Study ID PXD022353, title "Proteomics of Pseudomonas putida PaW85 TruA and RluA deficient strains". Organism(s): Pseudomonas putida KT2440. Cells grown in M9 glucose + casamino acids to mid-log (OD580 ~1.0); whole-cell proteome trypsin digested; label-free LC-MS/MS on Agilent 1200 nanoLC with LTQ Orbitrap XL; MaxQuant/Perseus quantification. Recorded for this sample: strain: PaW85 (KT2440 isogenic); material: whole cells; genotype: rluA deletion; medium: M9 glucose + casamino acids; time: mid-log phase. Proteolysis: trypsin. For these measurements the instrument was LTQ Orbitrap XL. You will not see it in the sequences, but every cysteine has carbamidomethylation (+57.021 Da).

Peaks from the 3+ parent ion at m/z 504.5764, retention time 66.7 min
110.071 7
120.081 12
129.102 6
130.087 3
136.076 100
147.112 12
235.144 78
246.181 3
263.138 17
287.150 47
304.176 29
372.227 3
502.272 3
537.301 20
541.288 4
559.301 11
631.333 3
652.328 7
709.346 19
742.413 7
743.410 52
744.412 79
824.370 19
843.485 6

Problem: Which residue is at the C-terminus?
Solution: Lysine (K).

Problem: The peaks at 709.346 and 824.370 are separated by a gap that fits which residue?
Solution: It works out to 115.024, which fits aspartate (D) (residue mass 115.027).

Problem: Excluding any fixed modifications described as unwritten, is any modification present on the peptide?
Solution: No reportable modification.

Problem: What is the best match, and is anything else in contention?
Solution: FRPGTEDGDYQVK
ID confidence: 0.99

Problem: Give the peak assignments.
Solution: immonium F (120.081), y1-H2O (129.102), y1-NH3 (130.087), immonium Y (136.076), y1 (147.112), y2 (246.181), b2-NH3 (287.150), b2 (304.176), y4 (537.301), b5-H2O (541.288), b5 (559.301), y5 (652.328), y6 (709.346), y7 (824.370)

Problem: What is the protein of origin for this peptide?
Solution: Translation initiation factor IF-3 (infC, Q88K26), residues 102 to 114.